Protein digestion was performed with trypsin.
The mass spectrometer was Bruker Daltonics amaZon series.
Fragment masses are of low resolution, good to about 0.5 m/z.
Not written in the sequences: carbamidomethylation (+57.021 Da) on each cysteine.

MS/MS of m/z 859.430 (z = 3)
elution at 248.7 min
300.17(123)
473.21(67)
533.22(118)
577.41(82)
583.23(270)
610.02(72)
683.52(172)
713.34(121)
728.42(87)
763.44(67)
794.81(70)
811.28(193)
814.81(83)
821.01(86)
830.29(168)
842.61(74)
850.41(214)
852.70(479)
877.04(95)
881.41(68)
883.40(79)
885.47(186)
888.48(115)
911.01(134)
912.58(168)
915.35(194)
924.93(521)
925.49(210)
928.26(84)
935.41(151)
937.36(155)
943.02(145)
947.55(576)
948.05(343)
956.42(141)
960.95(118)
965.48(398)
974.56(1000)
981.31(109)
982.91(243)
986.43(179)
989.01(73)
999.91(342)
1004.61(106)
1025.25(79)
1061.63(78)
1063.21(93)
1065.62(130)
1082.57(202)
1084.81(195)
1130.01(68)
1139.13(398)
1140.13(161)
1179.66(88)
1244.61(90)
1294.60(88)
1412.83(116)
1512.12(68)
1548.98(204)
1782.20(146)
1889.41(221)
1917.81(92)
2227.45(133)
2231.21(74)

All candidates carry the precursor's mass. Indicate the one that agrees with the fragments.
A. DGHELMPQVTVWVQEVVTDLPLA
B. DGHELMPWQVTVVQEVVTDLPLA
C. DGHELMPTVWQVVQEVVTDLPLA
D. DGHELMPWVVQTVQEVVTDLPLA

Pick D, DGHELMPWVVQTVQEVVTDLPLA.

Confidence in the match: 0.99
Fragment ions:
| m/z | ion |
|---|---|
| 300.17 | y3 |
| 728.42 | y7 |
| 956.42 | y9 |
| 1084.81 | y10 |
| 1412.83 | y13 |
| 1512.12 | y14 |
| 683.52 | b6 |
| 1065.62 | b9 |
| 533.22 | b9 2+ |
| 811.28 | b14 2+ |
| 924.93 | b16 2+ |
| 974.56 | b17 2+ |
| 1025.25 | b18 2+ |
| 1082.57 | b19 2+ |
| 1139.13 | b20 2+ |
| 1244.61 | b22 2+ |
| 763.44 | b7-NH3 |
| 965.48 | b17-H2O 2+ |
| 1130.01 | b20-H2O 2+ |
| 583.23 | b10 2+ or y11-H2O 2+ |